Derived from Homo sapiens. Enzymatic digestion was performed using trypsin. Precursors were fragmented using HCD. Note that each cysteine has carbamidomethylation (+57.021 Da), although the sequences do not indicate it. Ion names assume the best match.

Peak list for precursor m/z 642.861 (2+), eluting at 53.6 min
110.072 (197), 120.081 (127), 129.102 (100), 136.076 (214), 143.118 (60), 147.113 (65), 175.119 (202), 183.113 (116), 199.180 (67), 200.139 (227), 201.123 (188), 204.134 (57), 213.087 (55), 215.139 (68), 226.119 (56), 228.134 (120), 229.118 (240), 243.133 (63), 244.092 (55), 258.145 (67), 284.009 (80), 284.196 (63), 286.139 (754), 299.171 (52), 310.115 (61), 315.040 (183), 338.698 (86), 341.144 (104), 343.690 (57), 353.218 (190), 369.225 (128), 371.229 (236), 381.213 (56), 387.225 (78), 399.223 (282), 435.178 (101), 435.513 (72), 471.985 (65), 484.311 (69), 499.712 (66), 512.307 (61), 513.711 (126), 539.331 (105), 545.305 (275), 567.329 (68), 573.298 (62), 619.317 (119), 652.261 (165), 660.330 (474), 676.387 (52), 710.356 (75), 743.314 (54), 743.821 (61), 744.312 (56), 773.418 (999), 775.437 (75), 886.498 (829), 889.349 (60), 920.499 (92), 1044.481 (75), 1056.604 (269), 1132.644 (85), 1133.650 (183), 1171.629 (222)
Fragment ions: y1 175.119, y4 545.305, y5 660.330, y6 773.418, y7 886.498, y9 1056.604, y10 1171.629, b2 229.118, b3 286.139, b4 399.223, b5 512.307, b4-H2O 381.213, a2 201.123, a3 258.145, a4 371.229, a5 484.311, int. IQ[Deamidated]-CO 215.139, int. IQ[Deamidated] 243.133, int. DQ 244.092, int. GLL 284.196
Candidate sequences:
  IDGLLIDQIQ[Deamidated]R, 60%
  IDGLLIDQ[Deamidated]IQR, 40%
Same sequence; the site is what is uncertain.
Source protein: Small ribosomal subunit protein mS22 (MRPS22, P82650)
Position in protein: 281-291
Species: Homo sapiens